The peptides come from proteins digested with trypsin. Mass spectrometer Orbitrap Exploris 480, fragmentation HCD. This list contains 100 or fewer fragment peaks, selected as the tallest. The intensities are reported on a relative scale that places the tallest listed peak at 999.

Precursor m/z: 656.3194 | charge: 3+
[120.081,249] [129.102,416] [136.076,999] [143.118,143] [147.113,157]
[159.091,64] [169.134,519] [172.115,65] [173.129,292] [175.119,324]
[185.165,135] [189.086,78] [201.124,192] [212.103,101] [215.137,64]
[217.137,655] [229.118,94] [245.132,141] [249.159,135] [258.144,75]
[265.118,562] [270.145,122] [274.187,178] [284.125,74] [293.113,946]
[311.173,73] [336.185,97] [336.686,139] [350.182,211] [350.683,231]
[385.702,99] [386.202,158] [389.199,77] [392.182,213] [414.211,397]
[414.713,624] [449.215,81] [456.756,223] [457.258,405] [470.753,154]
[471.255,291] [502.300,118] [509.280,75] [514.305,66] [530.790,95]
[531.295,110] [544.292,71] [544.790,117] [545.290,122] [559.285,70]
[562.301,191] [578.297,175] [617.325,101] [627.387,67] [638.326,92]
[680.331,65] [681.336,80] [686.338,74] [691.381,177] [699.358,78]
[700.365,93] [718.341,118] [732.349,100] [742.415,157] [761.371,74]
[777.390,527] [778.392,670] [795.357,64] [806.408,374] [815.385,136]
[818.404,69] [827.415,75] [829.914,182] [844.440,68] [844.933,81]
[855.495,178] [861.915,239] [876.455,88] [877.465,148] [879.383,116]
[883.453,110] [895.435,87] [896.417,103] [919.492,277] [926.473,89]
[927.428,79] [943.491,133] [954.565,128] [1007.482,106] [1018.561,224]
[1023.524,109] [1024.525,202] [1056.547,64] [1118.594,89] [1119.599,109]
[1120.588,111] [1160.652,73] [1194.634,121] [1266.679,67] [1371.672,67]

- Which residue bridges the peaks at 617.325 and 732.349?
  The distance between the peaks is 115.024, which fits the residue mass of aspartate (D), 115.027.

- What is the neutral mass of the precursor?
  It comes to 1965.936 Da, via (m/z − 1.00728) × 3.

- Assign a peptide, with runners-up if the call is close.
  1. IMSTVADELKM(+15.99)DDVEVR (near certain, 99%)

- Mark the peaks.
  175.119,y1
217.137,a2
245.132,b2
274.187,y2
386.202,y3-17
502.300,y4
544.790,b10^2
545.290,b10^2 isotope
617.325,y5
718.341,b7
732.349,y6
815.385,y7-64
818.404,y14^2
829.914,y15-64^2
861.915,y15^2
879.383,y7
895.435,y16-64^2
927.428,y16^2
1007.482,y8
1120.588,y9
1371.672,y12-64
Looks chimeric with: YEVIDIGM(+15.99)VQK [z=2] - y1 147.113, b2 293.113, b3 392.182, y5 578.297, y6 691.381, y7 806.408, y8 919.492, y9 1018.561